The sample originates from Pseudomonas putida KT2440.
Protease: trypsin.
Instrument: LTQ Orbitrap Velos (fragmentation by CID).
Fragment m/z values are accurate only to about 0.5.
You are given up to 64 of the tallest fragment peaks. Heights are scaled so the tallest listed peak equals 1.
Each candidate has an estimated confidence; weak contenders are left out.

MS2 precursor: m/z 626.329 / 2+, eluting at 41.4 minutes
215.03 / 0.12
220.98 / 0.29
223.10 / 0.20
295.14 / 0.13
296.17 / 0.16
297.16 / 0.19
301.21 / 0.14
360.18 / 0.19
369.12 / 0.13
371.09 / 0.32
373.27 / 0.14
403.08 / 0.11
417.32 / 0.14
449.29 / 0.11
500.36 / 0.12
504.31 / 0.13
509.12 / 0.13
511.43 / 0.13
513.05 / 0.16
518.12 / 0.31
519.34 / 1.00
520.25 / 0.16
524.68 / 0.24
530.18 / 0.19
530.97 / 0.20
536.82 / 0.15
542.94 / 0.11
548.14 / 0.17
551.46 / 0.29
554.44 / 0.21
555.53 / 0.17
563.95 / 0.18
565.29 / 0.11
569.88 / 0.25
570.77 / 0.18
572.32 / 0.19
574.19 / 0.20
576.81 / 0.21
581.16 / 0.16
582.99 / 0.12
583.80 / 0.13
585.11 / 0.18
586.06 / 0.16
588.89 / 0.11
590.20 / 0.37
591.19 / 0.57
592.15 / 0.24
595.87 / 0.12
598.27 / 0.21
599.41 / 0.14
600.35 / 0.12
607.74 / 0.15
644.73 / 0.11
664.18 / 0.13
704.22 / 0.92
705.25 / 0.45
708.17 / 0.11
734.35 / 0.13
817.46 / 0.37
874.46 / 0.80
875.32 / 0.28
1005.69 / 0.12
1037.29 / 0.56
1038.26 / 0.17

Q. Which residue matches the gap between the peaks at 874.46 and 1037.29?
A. Taking the difference yields 162.83, in agreement with tyrosine (Y), residue mass 163.06.

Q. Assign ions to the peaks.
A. 518.12 -> y4, 704.22 -> y6, 817.46 -> y7, 874.46 -> y8, 1037.29 -> y9, 519.34 -> y9(2+), 569.88 -> y10(2+), 215.03 -> b2, 548.14 -> b5, 734.35 -> b7, 360.18 -> b3-H2O, 530.18 -> b5-H2O, 705.25 -> y6 isotope, 875.32 -> y8 isotope, 1038.26 -> y9 isotope

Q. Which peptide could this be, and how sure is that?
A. LTYGLSVQQDK
Reliability: 0.99
Not ruled out: nothing close

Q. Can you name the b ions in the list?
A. b2, b5 and b7.

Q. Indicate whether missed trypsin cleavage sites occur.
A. No site was missed.

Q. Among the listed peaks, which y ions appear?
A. y4, y6, y7, y8, y9 and y10.